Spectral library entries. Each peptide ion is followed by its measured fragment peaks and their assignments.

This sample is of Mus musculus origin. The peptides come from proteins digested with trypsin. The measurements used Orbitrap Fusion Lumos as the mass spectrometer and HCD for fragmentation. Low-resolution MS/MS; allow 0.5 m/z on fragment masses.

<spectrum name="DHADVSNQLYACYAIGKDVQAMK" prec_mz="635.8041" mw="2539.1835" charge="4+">
<MZ>129.22 130.23 136.17 147.16 184.24 187.20 207.20 235.19 243.25 253.17 272.19 278.26 313.27 338.24 349.34 361.29 370.36 378.83 409.20 425.55 434.41 439.19 459.59 482.38 510.31 521.30 538.32 539.31 572.34 595.50 607.29 625.33 631.83 664.09 699.58 700.46 721.39 739.35 781.10 781.97 785.99 837.63 838.47 867.34 868.33 876.51 877.46 901.59 963.35 980.46 981.42 989.48 990.50 1042.73 1049.58 1060.53 1061.54 1108.54 1223.57 1224.55 1283.69 1326.65 1327.60 1397.61</MZ>
<intensity>5 3 19 5 3 2 4 5 4 6 6 5 10 8 4 10 12 12 6 5 17 12 7 4 5 7 26 7 6 5 12 13 6 21 49 13 3 8 100 33 3 28 15 28 14 17 9 4 4 5 4 9 5 1 1 6 3 1 2 1 1 2 2 1</intensity>
<ann>"y1-H2O" "" "Imm-Y" "y1" "" "" "" "b2-H2O" "" "b2" "" "y2" "b6²⁺" "" "y3" "b7-H2O²⁺" "b7²⁺" "" "" "" "b8²⁺" "b4" "" "" "a5" "" "b5" "b5 isotope" "b10²⁺" "" "b6-H2O" "b6" "" "y12²⁺" "y13²⁺" "" "b7-H2O" "b7" "y14²⁺" "" "" "y15²⁺" "" "b8" "b8 isotope" "y8" "y8 isotope" "y16²⁺" "" "b9" "b9 isotope" "y9" "y9 isotope" "" "" "y10" "y10 isotope" "" "y11" "y11 isotope" "" "y12" "y12 isotope" ""</ann>
</spectrum>
Estimated probability: 0.99